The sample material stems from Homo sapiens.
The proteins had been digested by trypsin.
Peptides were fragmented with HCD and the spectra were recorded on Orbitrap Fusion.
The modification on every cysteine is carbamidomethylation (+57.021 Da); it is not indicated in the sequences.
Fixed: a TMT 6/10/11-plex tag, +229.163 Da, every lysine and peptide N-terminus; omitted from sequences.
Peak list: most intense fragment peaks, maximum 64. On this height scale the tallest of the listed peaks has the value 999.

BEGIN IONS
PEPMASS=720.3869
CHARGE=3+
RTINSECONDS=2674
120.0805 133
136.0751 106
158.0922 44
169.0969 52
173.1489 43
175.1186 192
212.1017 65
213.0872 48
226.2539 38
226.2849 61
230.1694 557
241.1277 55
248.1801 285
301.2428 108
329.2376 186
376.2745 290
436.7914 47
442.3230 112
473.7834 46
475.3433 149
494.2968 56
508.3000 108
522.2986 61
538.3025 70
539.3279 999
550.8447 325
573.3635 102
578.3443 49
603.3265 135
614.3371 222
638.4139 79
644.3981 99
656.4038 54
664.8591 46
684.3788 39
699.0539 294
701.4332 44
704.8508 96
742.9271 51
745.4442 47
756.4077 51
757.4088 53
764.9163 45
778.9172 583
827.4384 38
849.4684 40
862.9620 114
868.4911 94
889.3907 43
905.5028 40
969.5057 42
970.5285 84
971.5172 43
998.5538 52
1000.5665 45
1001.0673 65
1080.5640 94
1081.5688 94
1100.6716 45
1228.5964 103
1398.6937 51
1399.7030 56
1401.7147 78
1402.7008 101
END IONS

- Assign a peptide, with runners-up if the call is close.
  VLMATNRPDTLDPALM[+15.9949]R, probability 98%

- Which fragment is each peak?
  * 175.1186 = y1
* 603.3265 = y5
* 329.2376 = b1
* 442.3230 = b2
* 573.3635 = b3
* 644.3981 = b4
* 745.4442 = b5
* 508.3000 = b7++
* 614.3371 = b9++
* 664.8591 = b10++
* 778.9172 = b12++
* 827.4384 = b13++
* 862.9620 = b14++
* 158.0922 = y1-NH3
* 539.3279 = y5-CH4SO
* 868.4911 = y8-CH4SO
* 1080.5640 = y10-CH4SO
* 998.5538 = b7-NH3
* 301.2428 = a1
* 699.0539 = parent-CH4SO+++
* 230.1694 = whole tag
* 1081.5688 = y10-CH4SO isotope

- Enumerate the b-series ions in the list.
  b1, b2, b3, b4, b5, b7, b9, b10, b12, b13 and b14.

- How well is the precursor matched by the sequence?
  Calculation gives m/z 720.3887, hence an error of -2.4 ppm.